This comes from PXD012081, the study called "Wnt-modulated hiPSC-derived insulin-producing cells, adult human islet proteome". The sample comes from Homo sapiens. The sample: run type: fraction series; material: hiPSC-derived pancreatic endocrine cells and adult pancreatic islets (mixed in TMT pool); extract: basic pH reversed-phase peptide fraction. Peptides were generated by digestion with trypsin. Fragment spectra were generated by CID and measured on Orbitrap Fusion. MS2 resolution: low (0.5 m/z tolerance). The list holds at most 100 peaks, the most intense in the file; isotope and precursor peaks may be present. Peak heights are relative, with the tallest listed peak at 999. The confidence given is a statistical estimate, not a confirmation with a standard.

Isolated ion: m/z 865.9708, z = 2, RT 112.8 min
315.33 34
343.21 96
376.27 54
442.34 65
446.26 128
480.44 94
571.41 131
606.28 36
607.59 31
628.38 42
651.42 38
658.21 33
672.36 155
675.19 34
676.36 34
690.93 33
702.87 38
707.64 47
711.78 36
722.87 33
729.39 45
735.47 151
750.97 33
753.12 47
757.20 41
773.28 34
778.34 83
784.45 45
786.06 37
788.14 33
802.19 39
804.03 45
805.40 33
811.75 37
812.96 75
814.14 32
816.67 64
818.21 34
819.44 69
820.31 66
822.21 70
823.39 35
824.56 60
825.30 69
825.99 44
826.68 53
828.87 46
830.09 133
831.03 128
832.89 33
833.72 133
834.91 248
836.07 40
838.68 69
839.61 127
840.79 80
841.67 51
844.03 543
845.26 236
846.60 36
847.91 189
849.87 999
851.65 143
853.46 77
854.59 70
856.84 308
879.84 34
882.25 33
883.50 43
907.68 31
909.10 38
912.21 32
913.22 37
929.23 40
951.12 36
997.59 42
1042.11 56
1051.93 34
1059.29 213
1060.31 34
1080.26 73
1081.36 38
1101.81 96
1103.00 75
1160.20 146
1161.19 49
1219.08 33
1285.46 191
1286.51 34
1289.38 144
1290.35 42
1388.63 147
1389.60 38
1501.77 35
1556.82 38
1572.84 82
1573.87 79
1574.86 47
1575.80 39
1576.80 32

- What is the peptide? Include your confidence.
  (tmt)-LVETPC(cam)IQDSLAR
Estimated confidence: 0.99
Close rivals: none

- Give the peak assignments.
  a1 = 315.33; b1 = 343.21; b2 = 442.34; y4 = 446.26; b3 = 571.41; b4 = 672.36; y7-H2O = 784.45; prec-H2O 2+ = 856.84; y9 = 1059.29; y9 iso1 = 1060.31; b9 = 1285.46; b9 iso1 = 1286.51; y11 = 1289.38; y11 iso1 = 1290.35; y12 = 1388.63; y12 iso1 = 1389.60; b12 = 1556.82

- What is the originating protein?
  Protein-cysteine N-palmitoyltransferase HHAT (HHAT, Q5VTY9), residues 405 to 417.

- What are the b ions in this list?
  b1, b2, b3, b4, b9 and b12.

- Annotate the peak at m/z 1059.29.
  Ion y9 is the peak at m/z 1059.29: the last 9 residues (PCIQDSLAR), charge 1+.

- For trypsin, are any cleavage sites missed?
  The peptide contains none.